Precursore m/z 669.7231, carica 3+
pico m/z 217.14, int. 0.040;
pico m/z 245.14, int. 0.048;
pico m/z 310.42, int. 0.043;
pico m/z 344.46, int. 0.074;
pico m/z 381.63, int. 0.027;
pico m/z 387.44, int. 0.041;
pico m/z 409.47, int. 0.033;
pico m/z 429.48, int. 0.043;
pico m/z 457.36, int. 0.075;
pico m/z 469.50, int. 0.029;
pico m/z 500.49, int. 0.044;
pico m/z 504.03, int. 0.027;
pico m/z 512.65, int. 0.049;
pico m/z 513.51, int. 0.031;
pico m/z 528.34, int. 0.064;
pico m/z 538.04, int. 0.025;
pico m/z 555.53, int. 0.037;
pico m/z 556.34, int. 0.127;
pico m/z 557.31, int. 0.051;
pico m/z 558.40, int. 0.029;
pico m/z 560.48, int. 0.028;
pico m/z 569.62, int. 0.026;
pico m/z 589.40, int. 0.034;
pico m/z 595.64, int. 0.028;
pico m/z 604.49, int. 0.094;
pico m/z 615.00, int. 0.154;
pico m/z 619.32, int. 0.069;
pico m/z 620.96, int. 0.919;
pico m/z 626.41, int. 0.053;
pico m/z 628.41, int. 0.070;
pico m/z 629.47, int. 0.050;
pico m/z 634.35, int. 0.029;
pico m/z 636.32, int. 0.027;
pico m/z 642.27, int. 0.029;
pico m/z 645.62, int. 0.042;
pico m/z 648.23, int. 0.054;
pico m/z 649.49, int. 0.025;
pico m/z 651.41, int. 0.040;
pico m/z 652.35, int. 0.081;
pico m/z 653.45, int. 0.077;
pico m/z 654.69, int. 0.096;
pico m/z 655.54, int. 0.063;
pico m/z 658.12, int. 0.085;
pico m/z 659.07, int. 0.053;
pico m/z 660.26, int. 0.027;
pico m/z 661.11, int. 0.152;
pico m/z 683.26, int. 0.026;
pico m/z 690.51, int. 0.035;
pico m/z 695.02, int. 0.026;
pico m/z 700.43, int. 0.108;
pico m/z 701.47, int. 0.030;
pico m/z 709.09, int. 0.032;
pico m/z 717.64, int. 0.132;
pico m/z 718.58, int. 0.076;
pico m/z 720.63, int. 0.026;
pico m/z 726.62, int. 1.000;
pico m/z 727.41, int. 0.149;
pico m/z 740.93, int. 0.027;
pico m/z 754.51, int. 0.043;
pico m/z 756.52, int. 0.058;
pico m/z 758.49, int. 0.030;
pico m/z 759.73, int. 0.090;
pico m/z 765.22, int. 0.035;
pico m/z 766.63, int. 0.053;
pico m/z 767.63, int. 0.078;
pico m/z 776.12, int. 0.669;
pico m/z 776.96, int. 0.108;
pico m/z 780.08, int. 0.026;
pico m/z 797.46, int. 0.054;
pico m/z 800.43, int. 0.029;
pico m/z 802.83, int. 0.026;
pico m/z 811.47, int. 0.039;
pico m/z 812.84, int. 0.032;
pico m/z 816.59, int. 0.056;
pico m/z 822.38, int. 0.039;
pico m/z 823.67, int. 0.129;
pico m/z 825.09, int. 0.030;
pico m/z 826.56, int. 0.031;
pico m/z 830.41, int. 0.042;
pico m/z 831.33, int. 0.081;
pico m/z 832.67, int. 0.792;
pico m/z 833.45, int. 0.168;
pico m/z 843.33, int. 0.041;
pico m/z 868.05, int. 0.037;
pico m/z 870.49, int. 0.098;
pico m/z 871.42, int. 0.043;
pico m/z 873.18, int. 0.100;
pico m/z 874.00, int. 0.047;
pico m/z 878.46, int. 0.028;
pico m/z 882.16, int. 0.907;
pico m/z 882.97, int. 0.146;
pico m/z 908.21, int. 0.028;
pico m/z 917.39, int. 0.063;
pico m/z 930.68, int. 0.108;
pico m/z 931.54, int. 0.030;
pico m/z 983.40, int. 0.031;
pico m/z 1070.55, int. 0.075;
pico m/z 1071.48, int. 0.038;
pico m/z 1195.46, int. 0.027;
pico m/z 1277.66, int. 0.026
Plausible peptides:
1) FPVLVPFHSLNQQLLVR	firm
Calculated monoisotopic mass: 2006.1466 Da
Precursor error: +0.5 ppm
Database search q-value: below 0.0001
Protein's organism: Bemisia tabaci
Peak assignments:
726.62 → y12++
620.96 → y16+++
882.16 → y15++
832.67 → y14++
776.12 → y13++
717.64 → y12-H2O++
823.67 → y14-H2O++
556.34 → b5
930.68 → y16++
873.18 → y15-H2O++
870.49 → y7
604.49 → y10++
457.36 → b4
1070.55 → y9
628.41 → y5
756.52 → y6
557.31 → b5 13C
245.14 → b2
500.49 → y4
871.42 → y7 13C
217.14 → a2
1071.48 → y9 13C
800.43 → b7

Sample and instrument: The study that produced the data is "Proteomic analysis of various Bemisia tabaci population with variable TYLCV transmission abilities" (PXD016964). The biological source of the sample is Bemisia tabaci. Sample details: material: whole adult insects; medium: cotton seedlings. Enzyme: trypsin. MS used: LTQ Orbitrap Velos. The fragment scans are low resolution (about ±0.5 m/z).